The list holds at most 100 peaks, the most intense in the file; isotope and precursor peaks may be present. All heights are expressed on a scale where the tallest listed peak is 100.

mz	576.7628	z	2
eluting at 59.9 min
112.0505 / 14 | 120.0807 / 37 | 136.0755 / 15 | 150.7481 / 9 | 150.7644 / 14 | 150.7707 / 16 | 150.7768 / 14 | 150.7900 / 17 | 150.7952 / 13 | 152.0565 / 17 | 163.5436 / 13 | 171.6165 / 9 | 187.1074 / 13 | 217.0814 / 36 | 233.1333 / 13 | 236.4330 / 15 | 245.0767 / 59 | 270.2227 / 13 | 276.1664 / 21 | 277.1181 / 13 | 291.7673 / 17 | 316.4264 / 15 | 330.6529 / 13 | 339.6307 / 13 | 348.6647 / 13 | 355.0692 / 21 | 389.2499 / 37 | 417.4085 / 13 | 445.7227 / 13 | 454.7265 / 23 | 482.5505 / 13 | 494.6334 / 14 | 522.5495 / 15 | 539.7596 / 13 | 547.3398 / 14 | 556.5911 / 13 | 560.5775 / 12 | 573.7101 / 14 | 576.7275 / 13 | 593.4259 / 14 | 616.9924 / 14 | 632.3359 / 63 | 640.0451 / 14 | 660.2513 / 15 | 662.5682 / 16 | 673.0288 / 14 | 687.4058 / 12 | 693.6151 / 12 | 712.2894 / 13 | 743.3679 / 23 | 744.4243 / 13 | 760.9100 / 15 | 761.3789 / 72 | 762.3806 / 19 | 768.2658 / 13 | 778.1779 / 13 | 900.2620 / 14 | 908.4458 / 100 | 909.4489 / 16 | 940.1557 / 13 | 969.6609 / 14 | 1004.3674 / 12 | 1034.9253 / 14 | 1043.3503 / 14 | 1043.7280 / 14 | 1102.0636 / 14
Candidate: DEFENELTR (secure, 99%)
Precursor mass error: +1.4 ppm | Explained intensity: 43% | Cleavages seen: 5 of 8 | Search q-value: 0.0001 | Protein's organism: Chlamydomonas reinhardtii | Order not fixed by the main ion series: D1-E2, N5-E6, T8-R9
Fragment ions: 276.17: y2, 389.25: y3, 632.34: y5, 761.38: y6, 908.45: y7, 454.73: y7++, 245.08: b2, 743.37: y6-H2O, 445.72: y7-H2O++, 217.08: a2, 277.12: internal EF, 120.08: immonium F, 762.38: y6 isotope, 909.45: y7 isotope

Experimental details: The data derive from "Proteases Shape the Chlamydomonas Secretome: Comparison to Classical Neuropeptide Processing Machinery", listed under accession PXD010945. The material is from Chlamydomonas reinhardtii. Sample conditions: material: soluble secretome of mating gametes; extract: SDS-PAGE gel slice, tryptic digest. Protease for the digest: trypsin. Data acquired on Orbitrap Fusion.